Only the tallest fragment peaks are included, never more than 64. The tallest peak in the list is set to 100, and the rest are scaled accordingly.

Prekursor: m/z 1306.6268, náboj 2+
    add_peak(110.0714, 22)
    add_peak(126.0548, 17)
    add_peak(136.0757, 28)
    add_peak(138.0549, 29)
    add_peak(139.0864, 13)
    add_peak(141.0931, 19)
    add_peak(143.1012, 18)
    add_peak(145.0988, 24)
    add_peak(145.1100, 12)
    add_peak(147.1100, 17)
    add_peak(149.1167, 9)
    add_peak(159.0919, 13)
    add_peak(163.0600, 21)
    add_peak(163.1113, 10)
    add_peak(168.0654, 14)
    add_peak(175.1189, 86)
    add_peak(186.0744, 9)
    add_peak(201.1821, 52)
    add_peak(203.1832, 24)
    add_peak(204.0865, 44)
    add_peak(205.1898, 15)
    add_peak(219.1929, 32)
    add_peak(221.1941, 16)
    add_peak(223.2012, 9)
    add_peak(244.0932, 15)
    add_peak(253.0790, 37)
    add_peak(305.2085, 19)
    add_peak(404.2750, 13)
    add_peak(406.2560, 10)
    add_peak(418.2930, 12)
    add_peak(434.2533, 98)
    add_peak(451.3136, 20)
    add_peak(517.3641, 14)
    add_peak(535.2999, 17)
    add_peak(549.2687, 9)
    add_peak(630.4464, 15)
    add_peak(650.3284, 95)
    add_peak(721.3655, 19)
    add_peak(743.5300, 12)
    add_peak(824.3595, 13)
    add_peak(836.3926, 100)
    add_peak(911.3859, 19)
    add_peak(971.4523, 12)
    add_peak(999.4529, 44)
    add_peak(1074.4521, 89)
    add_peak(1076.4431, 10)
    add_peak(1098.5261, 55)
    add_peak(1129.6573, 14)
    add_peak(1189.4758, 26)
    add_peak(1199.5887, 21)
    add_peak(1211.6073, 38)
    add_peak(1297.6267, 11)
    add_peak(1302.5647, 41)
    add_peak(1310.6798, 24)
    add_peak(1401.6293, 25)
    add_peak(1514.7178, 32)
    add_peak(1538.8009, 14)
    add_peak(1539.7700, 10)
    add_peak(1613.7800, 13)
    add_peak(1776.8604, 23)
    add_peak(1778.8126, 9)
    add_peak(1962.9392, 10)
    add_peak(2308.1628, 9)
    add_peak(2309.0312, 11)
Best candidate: (+304.21)-ETDADYVLVLDYSGSMSTADR
Posterior probability: 99%
Elemental formula: C104[13C]7H174N27[15N]O42S | Precursor error: +4.8 ppm | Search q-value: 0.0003 | Species: Penaeus vannamei | Precursor neutral mass: 2611.239 Da | Order taken from the database: G14-M16, S17-D20
Fragment ions:
mz,ion
175.1189,y1
549.2687,y5
824.3595,y8
911.3859,y9
1074.4521,y10
1189.4758,y11
1302.5647,y12
1401.6293,y13
1514.7178,y14
1613.7800,y15
1776.8604,y16
434.2533,b1
535.2999,b2
650.3284,b3
721.3655,b4
836.3926,b5
999.4529,b6
1098.5261,b7
1211.6073,b8
1310.6798,b9
1538.8009,b11
406.2560,a1
1297.6267,parent-H2O²⁺
136.0757,immonium Y

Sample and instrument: organism=Penaeus vannamei. Hepatopancreas protein extraction, iTRAQ labelling of pooled subgroups (3 per group), LC-MS/MS on a Q Exactive HF. Sample details: material: hepatopancreas; treatment: white spot syndrome virus infection; time: 12 h post infection. Cleavage enzyme: trypsin. Run on Q Exactive HF.